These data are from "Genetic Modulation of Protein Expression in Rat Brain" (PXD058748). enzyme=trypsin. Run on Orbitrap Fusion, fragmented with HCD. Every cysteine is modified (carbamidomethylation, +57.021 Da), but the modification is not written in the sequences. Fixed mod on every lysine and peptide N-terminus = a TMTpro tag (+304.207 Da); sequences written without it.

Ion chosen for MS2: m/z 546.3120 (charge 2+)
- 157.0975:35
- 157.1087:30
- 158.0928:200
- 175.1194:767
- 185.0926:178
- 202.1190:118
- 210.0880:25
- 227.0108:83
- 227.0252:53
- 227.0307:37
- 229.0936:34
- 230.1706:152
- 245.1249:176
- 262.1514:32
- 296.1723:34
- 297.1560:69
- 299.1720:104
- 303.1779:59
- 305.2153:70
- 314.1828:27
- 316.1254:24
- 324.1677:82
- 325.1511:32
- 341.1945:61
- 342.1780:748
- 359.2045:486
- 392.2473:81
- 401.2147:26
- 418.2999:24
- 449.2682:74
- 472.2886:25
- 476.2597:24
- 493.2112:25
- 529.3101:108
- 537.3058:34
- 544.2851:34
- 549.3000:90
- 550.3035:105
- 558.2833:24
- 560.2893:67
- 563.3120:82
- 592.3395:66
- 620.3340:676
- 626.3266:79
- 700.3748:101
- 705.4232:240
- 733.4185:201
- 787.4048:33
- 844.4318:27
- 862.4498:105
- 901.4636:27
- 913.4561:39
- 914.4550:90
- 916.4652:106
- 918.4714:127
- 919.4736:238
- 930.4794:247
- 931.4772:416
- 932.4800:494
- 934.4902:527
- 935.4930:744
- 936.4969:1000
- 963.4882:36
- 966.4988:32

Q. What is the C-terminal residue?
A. Arginine, written R.

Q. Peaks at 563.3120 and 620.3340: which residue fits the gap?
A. Gap 57.0220: glycine (G), residue mass 57.0215.

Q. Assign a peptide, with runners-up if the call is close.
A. SGNGIPSR
ID confidence: 99%

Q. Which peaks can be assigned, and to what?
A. 157.1087 y1-H2O, 158.0928 y1-NH3, 175.1194 y1, 229.0936 GNG internal, 245.1249 y2-NH3, 262.1514 y2, 305.2153 whole tag, 341.1945 y3-H2O, 342.1780 y3-NH3, 359.2045 y3, 392.2473 b1, 449.2682 b2, 472.2886 y4, 529.3101 y5, 537.3058 parent-H2O++, 563.3120 b3, 592.3395 a4, 620.3340 b4, 626.3266 y6-NH3, 700.3748 y7, 705.4232 a5, 733.4185 b5

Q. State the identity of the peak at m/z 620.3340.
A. The identity of the m/z 620.3340 peak is b4: the first 4 residues (SGNG), charge 1+.

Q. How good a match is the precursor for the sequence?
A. We calculate m/z 546.3101, so the error is +3.6 ppm.